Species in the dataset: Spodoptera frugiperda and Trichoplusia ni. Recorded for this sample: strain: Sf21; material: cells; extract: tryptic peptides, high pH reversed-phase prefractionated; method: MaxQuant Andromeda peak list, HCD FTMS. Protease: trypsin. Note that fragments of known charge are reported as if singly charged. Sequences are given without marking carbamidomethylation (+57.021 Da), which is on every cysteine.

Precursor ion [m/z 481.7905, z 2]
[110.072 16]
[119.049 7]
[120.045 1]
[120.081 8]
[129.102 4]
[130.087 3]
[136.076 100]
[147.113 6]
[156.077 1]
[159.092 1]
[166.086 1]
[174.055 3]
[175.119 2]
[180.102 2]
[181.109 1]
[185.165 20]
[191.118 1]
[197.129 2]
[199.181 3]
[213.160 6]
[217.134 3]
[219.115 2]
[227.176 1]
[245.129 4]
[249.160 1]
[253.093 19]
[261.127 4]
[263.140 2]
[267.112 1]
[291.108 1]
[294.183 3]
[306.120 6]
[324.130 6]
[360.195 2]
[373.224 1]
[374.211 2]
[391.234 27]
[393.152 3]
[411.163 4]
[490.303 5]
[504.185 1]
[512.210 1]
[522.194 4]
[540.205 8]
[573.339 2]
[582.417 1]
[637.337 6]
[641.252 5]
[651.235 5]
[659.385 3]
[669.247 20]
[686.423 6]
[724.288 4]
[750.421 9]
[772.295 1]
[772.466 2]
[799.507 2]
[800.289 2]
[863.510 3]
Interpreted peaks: 147.113: y(1) +K, 294.183: y(2) +F, 391.234: y(3) +P, 490.303: y(4) +V, 637.337: y(5) +M[Oxidation], 750.421: y(6) +I, 863.510: y(7) +L, 213.160: b(2) +VL, 129.102: y(1)-H2O, 130.087: y(1)-NH3, 373.224: y(3)-H2O, 374.211: y(3)-NH3, 573.339: y(5)-CH4SO, 686.423: y(6)-CH4SO, 799.507: y(7)-CH4SO, 185.165: a(2), 360.195: internal-IM[Oxidation]V, 120.081: F immonium
ID: VLIM[Oxidation]VPFK
Confidence in the match: 99%
Mods: oxidation on M4
Elemental formula: C47H79N9O10S
Precursor error: -0.6 ppm
Matched intensity: 31%
Bonds covered: 7 of 7
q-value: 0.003
Observed mass: 961.566 Da
Order not fixed by the main ion series: none